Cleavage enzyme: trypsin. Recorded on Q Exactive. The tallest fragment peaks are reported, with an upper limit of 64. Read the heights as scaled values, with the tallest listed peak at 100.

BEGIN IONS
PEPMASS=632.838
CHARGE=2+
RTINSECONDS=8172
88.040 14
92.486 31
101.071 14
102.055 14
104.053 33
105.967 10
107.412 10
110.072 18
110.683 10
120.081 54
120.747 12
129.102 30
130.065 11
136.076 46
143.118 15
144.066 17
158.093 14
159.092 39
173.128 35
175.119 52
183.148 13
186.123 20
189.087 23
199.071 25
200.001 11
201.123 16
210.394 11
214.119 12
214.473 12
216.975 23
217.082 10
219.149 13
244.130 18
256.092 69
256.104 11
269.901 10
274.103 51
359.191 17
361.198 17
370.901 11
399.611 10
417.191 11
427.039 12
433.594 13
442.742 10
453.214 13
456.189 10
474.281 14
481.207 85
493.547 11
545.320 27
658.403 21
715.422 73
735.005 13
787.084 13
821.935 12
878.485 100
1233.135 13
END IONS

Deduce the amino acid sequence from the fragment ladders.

Neutral mass 1263.661 Da (precursor m/z 632.838, 2+).

y series, read from the C-terminus, starting from water plus a proton (19.018):
y1 175.119: +156.101 = R
y2 361.198: +186.079 = W
y3 474.281: +113.083 = L/I
y4 545.320: +71.039 = A
y5 658.403: +113.083 = L/I
y6 715.422: +57.019 = G
y7 878.485: +163.063 = Y
The whole peptide (MH+) lies 386.18 above the last y ion, matching residues not identified by this step

b ladder as read from the N-terminus, with a proton (1.007) as the base:
b2 217.082: +216.075 = a gap that fits D + T, or E + S (order open)
b3 274.103: +57.021 = G

Across the two ladders, b 274.103 to the complement of y 878.485: 113.09 = L/I

Combined: <gap 216.075>GLYGLALWR. These steps give only the mass of each gap. L = Leu or Ile.

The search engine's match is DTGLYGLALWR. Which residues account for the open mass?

DT accounts for the 216.075 gap (calc. 216.075).
The peptide's calculated mass is 1263.661 Da.

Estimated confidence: 0.99
Peak labels: 878.49: y7 | 715.42: y6 | 256.09: b3-H2O | 175.12: y1 | 274.10: b3 | 136.08: Y immonium | 159.09: W immonium | 545.32: y4 | 199.07: b2-H2O | 189.09: a2 | 658.40: y5 | 361.20: y2 | 158.09: y1-NH3 | 88.04: a1 | 474.28: y3 | 217.08: b2